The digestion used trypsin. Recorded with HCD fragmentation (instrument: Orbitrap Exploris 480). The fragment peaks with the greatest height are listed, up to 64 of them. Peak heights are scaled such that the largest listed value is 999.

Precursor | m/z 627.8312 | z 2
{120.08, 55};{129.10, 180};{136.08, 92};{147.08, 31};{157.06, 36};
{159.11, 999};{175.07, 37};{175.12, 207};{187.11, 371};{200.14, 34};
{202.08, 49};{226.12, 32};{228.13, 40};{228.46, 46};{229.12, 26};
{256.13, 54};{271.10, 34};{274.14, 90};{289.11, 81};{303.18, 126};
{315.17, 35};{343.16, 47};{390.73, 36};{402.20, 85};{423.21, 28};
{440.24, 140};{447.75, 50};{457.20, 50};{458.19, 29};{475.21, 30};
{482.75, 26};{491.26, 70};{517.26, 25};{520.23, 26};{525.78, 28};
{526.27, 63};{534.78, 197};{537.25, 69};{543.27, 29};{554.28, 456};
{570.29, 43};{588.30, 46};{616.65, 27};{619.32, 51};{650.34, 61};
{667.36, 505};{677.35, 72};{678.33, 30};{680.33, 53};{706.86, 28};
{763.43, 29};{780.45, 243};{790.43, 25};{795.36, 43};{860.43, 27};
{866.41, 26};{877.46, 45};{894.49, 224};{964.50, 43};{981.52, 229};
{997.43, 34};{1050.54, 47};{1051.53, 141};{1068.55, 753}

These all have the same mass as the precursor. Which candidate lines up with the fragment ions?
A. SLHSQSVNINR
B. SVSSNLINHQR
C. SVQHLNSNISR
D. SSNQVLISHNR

Best fit: B
b and y ions matched in the spectrum: 1 for A, 17 for B, 5 for C and 3 for D.

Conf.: secure, 99%
Explained peaks:
147.08	int SS-CO
157.06	int SS-H2O
159.11	a2
175.07	int SS
175.12	y1
187.11	b2
200.14	int NL-CO
202.08	int SN
228.13	int NL
256.13	b3-H2O
271.10	int SSN-H2O
274.14	b3
289.11	int SSN
303.18	y2
315.17	int SNL
343.16	b4-H2O
390.73	y6²⁺
402.20	int SSNL
423.21	y3-NH3
440.24	y3
447.75	y7²⁺
457.20	b5-H2O
458.19	b5-NH3
475.21	b5
482.75	y8-NH3²⁺
491.26	y8²⁺
525.78	y9-H2O²⁺
526.27	y9-NH3²⁺
534.78	y9²⁺
537.25	y4-NH3
554.28	y4
570.29	b6-H2O
588.30	b6
619.32	prec-NH3²⁺
650.34	y5-NH3
667.36	y5
763.43	y6-NH3
780.45	y6
877.46	y7-NH3
894.49	y7
964.50	y8-NH3
981.52	y8
1050.54	y9-H2O
1051.53	y9-NH3
1068.55	y9